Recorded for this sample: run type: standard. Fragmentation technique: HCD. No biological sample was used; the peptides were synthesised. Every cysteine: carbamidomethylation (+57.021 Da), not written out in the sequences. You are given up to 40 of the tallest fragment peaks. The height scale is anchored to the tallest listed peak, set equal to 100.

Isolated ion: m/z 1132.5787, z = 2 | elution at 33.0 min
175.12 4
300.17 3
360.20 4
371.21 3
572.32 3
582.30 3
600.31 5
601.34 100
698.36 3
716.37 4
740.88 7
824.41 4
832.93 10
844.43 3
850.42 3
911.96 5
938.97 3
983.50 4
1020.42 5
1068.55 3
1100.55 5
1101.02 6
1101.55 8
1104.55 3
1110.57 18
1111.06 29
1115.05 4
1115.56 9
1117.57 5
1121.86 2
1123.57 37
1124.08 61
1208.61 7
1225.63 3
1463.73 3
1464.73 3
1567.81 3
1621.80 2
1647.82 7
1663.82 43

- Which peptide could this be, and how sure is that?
  LWAAGTPSPSAPGARQDGALGAGR (99%)

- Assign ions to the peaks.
  175.12 y1 | 300.17 b2 | 360.20 y4 | 371.21 b3 | 582.30 b6-H2O | 600.31 b6 | 601.34 y7 | 698.36 y8-H2O | 716.37 y8 | 740.88 y16²⁺ | 824.41 y18-NH3²⁺ | 832.93 y18²⁺ | 844.43 y9 | 911.96 y20²⁺ | 938.97 y21-NH3²⁺ | 983.50 y10-NH3 | 1110.57 y12-H2O | 1123.57 precursor-H2O²⁺ | 1124.08 precursor-H2O²⁺ 13C | 1208.61 y13-NH3 | 1225.63 y13 | 1463.73 y16-NH3 | 1464.73 y16-NH3 13C | 1647.82 y18-NH3 | 1663.82 b17